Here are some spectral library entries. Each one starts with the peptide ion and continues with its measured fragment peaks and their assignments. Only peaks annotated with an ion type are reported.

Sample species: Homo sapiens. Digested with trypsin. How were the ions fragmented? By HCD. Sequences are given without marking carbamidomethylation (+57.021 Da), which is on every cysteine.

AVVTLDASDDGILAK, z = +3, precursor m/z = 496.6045
moz:129.103, RelativeIntensity:13, ann:y(1)-H2O
moz:130.087, RelativeIntensity:9, ann:y(1)-NH3
moz:131.082, RelativeIntensity:44, ann:int AS-CO
moz:143.118, RelativeIntensity:100, ann:a(2)
moz:147.113, RelativeIntensity:19, ann:y(1)
moz:159.077, RelativeIntensity:26, ann:int AS
moz:171.113, RelativeIntensity:65, ann:b(2)
moz:175.072, RelativeIntensity:6, ann:int SD-CO
moz:187.072, RelativeIntensity:8, ann:int DA
moz:187.145, RelativeIntensity:36, ann:int TL-CO
moz:201.124, RelativeIntensity:29, ann:y(2)-NH3
moz:203.067, RelativeIntensity:15, ann:int SD
moz:215.140, RelativeIntensity:14, ann:int TL
moz:218.151, RelativeIntensity:34, ann:y(2)
moz:229.119, RelativeIntensity:10, ann:int LD
moz:231.061, RelativeIntensity:6, ann:int DD
moz:270.182, RelativeIntensity:19, ann:b(3)
moz:284.198, RelativeIntensity:6, ann:int GIL
moz:286.141, RelativeIntensity:10, ann:int DGI
moz:288.084, RelativeIntensity:7, ann:int DDG
moz:330.167, RelativeIntensity:21, ann:int TLD
moz:331.235, RelativeIntensity:50, ann:y(3)
moz:353.218, RelativeIntensity:14, ann:b(4)-H2O
moz:371.230, RelativeIntensity:18, ann:b(4)
moz:429.235, RelativeIntensity:17, ann:int VTLD
moz:444.320, RelativeIntensity:8, ann:y(4)
moz:466.304, RelativeIntensity:13, ann:b(5)-H2O
moz:501.341, RelativeIntensity:60, ann:y(5)
moz:599.342, RelativeIntensity:18, ann:b(6)
moz:616.369, RelativeIntensity:64, ann:y(6)
moz:713.383, RelativeIntensity:6, ann:y(7)-H2O
moz:731.395, RelativeIntensity:67, ann:y(7)
moz:800.416, RelativeIntensity:8, ann:y(8)-H2O
moz:818.427, RelativeIntensity:41, ann:y(8)
moz:871.457, RelativeIntensity:7, ann:y(9)-H2O
moz:889.465, RelativeIntensity:20, ann:y(9)
moz:986.481, RelativeIntensity:17, ann:y(10)-H2O
moz:1004.492, RelativeIntensity:33, ann:y(10)
moz:1099.561, RelativeIntensity:8, ann:y(11)-H2O
moz:1117.573, RelativeIntensity:14, ann:y(11)
Reliability: 0.99

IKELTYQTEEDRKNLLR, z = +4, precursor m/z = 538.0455
moz:136.075, RelativeIntensity:61, ann:immonium Y
moz:175.119, RelativeIntensity:23, ann:y(1)
moz:197.128, RelativeIntensity:4, ann:int LT-H2O
moz:215.138, RelativeIntensity:11, ann:int LT
moz:237.123, RelativeIntensity:10, ann:int TY-CO
moz:240.134, RelativeIntensity:8, ann:int KE-H2O
moz:242.186, RelativeIntensity:6, ann:b(2)
moz:258.144, RelativeIntensity:5, ann:int KE
moz:265.120, RelativeIntensity:5, ann:int TY
moz:292.128, RelativeIntensity:5, ann:int YQ
moz:353.218, RelativeIntensity:4, ann:b(3)-H2O
moz:371.228, RelativeIntensity:12, ann:b(3)
moz:400.266, RelativeIntensity:22, ann:y(6)(2+)
moz:457.778, RelativeIntensity:14, ann:y(7)(2+)
moz:472.276, RelativeIntensity:7, ann:int KELT
moz:513.789, RelativeIntensity:4, ann:y(8)-NH3(2+)
moz:515.330, RelativeIntensity:5, ann:y(4)
moz:522.300, RelativeIntensity:27, ann:y(8)(2+)
moz:567.349, RelativeIntensity:5, ann:b(5)-H2O
moz:577.816, RelativeIntensity:6, ann:y(9)-H2O(2+)
moz:578.315, RelativeIntensity:7, ann:y(9)-H2O(2+) 13C
moz:585.359, RelativeIntensity:12, ann:b(5)
moz:586.821, RelativeIntensity:32, ann:y(9)(2+)
moz:628.341, RelativeIntensity:5, ann:y(10)-H2O(2+)
moz:628.834, RelativeIntensity:10, ann:y(10)-NH3(2+)
moz:637.345, RelativeIntensity:100, ann:y(10)(2+)
moz:643.423, RelativeIntensity:6, ann:y(5)
moz:692.369, RelativeIntensity:19, ann:y(11)-H2O(2+)
moz:692.862, RelativeIntensity:52, ann:y(11)-NH3(2+)
moz:701.374, RelativeIntensity:29, ann:y(11)(2+)
moz:748.427, RelativeIntensity:4, ann:b(6)
moz:773.899, RelativeIntensity:7, ann:y(12)-H2O(2+)
moz:782.905, RelativeIntensity:14, ann:y(12)(2+)
moz:824.425, RelativeIntensity:5, ann:y(13)-H2O(2+)
moz:824.923, RelativeIntensity:10, ann:y(13)-NH3(2+)
moz:833.430, RelativeIntensity:10, ann:y(13)(2+)
moz:881.464, RelativeIntensity:4, ann:y(14)-NH3(2+)
moz:889.972, RelativeIntensity:5, ann:y(14)(2+)
Reliability: 0.99

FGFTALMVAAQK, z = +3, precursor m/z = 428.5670
moz:120.081, RelativeIntensity:44, ann:immonium F
moz:129.103, RelativeIntensity:7, ann:y(1)-H2O
moz:143.083, RelativeIntensity:6, ann:int AA
moz:143.119, RelativeIntensity:3, ann:int VA-CO
moz:147.114, RelativeIntensity:14, ann:y(1)
moz:171.114, RelativeIntensity:7, ann:int VA
moz:173.093, RelativeIntensity:5, ann:int TA
moz:177.103, RelativeIntensity:4, ann:a(2)
moz:200.104, RelativeIntensity:7, ann:int AQ
moz:203.122, RelativeIntensity:19, ann:int MV-CO
moz:205.097, RelativeIntensity:7, ann:b(2)
moz:231.115, RelativeIntensity:16, ann:int MV
moz:249.126, RelativeIntensity:3, ann:int FT
moz:257.162, RelativeIntensity:17, ann:y(2)-H2O
moz:258.146, RelativeIntensity:39, ann:y(2)-NH3
moz:258.661, RelativeIntensity:4, ann:y(5)(2+)
moz:271.142, RelativeIntensity:15, ann:int AAQ
moz:275.173, RelativeIntensity:22, ann:y(2)
moz:288.135, RelativeIntensity:16, ann:int GFT-H2O
moz:302.154, RelativeIntensity:14, ann:int MVA
moz:306.146, RelativeIntensity:6, ann:int GFT
moz:346.210, RelativeIntensity:42, ann:y(3)
moz:370.211, RelativeIntensity:6, ann:int VAAQ
moz:377.183, RelativeIntensity:13, ann:int GFTA
moz:400.221, RelativeIntensity:7, ann:y(4)-NH3
moz:417.246, RelativeIntensity:100, ann:y(4)
moz:435.204, RelativeIntensity:15, ann:b(4)-H2O
moz:506.242, RelativeIntensity:11, ann:b(5)-H2O
moz:516.316, RelativeIntensity:76, ann:y(5)
moz:524.254, RelativeIntensity:16, ann:b(5)
moz:609.345, RelativeIntensity:5, ann:a(6)
moz:619.328, RelativeIntensity:13, ann:b(6)-H2O
moz:637.337, RelativeIntensity:14, ann:b(6)
moz:647.355, RelativeIntensity:37, ann:y(6)
moz:760.442, RelativeIntensity:4, ann:y(7)
Reliability: 0.95

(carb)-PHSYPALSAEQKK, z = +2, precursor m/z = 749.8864
moz:129.102, RelativeIntensity:49, ann:y(1)-H2O
moz:136.076, RelativeIntensity:5, ann:immonium Y
moz:147.113, RelativeIntensity:8, ann:y(1)
moz:169.096, RelativeIntensity:5, ann:int PA
moz:225.098, RelativeIntensity:10, ann:int HS
moz:250.130, RelativeIntensity:6, ann:a(2)
moz:257.161, RelativeIntensity:6, ann:int QK
moz:275.207, RelativeIntensity:12, ann:y(2)
moz:278.124, RelativeIntensity:44, ann:b(2)
moz:337.162, RelativeIntensity:9, ann:a(3)
moz:347.146, RelativeIntensity:36, ann:b(3)-H2O
moz:365.156, RelativeIntensity:45, ann:b(3)
moz:386.240, RelativeIntensity:6, ann:y(3)-NH3
moz:388.162, RelativeIntensity:6, ann:int HSY
moz:403.267, RelativeIntensity:9, ann:y(3)
moz:485.214, RelativeIntensity:6, ann:int HSYP
moz:500.223, RelativeIntensity:6, ann:a(4)
moz:510.208, RelativeIntensity:32, ann:b(4)-H2O
moz:514.299, RelativeIntensity:7, ann:y(4)-H2O
moz:528.219, RelativeIntensity:13, ann:b(4)
moz:532.306, RelativeIntensity:8, ann:y(4)
moz:569.291, RelativeIntensity:10, ann:int PALSAE
moz:603.348, RelativeIntensity:9, ann:y(5)
moz:670.851, RelativeIntensity:10, ann:y(12)-H2O(2+)
moz:679.855, RelativeIntensity:14, ann:y(12)(2+)
moz:690.378, RelativeIntensity:15, ann:y(6)
moz:803.460, RelativeIntensity:6, ann:y(7)
moz:874.499, RelativeIntensity:6, ann:y(8)
moz:953.539, RelativeIntensity:5, ann:y(9)-H2O
moz:971.551, RelativeIntensity:100, ann:y(9)
moz:1134.613, RelativeIntensity:30, ann:y(10)
moz:1203.632, RelativeIntensity:7, ann:y(11)-H2O
moz:1221.645, RelativeIntensity:51, ann:y(11)
Reliability: 0.99

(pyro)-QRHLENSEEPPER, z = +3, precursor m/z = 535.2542
moz:175.119, RelativeIntensity:7, ann:y(1)
moz:217.083, RelativeIntensity:2, ann:int SE
moz:249.638, RelativeIntensity:48, ann:y(4)(2+)
moz:324.167, RelativeIntensity:16, ann:b(5)(2+)
moz:381.189, RelativeIntensity:27, ann:b(6)(2+)
moz:401.213, RelativeIntensity:13, ann:y(3)
moz:405.199, RelativeIntensity:6, ann:b(3)
moz:415.697, RelativeIntensity:10, ann:b(7)-H2O(2+)
moz:424.706, RelativeIntensity:23, ann:b(7)(2+)
moz:479.220, RelativeIntensity:2, ann:y(8)(2+)
moz:480.220, RelativeIntensity:16, ann:b(8)-H2O(2+)
moz:489.227, RelativeIntensity:35, ann:b(8)(2+)
moz:498.268, RelativeIntensity:100, ann:y(4)
moz:518.288, RelativeIntensity:11, ann:b(4)
moz:529.251, RelativeIntensity:23, ann:precursor-H2O(3+)
moz:529.582, RelativeIntensity:43, ann:precursor-NH3(3+)
moz:544.744, RelativeIntensity:3, ann:b(9)-H2O(2+)
moz:545.237, RelativeIntensity:13, ann:b(9)-NH3(2+)
moz:553.747, RelativeIntensity:64, ann:b(9)(2+)
moz:609.300, RelativeIntensity:3, ann:y(5)-H2O
moz:627.311, RelativeIntensity:31, ann:y(5)
moz:647.328, RelativeIntensity:16, ann:b(5)
moz:756.357, RelativeIntensity:13, ann:y(6)
moz:761.371, RelativeIntensity:12, ann:b(6)
moz:843.382, RelativeIntensity:8, ann:y(7)
moz:848.403, RelativeIntensity:6, ann:b(7)
moz:957.431, RelativeIntensity:3, ann:y(8)
moz:977.449, RelativeIntensity:10, ann:b(8)
moz:1089.472, RelativeIntensity:2, ann:b(9)-NH3
moz:1106.482, RelativeIntensity:12, ann:b(9)
Reliability: 0.99